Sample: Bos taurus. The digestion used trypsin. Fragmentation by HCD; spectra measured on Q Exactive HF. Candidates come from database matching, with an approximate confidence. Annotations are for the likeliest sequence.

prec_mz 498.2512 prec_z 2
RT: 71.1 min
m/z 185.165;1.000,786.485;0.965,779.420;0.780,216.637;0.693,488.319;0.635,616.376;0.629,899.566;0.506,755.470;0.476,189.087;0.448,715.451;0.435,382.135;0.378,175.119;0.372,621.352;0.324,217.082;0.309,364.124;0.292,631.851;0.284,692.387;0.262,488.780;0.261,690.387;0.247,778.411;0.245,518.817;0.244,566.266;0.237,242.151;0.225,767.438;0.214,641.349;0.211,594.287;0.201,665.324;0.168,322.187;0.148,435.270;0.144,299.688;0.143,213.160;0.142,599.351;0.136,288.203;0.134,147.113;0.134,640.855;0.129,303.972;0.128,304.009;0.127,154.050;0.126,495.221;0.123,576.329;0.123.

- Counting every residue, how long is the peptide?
  Its length is 8 residues.

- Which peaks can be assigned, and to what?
  y1+ 175.119, y2+ 322.187, y3+ 435.270, y4+ 621.352, y5+ 692.387, y6+ 779.420, b2+ 217.082, a2+ 189.087

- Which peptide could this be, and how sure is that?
  - SESAWLFR [0.99]

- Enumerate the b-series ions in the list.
  b2.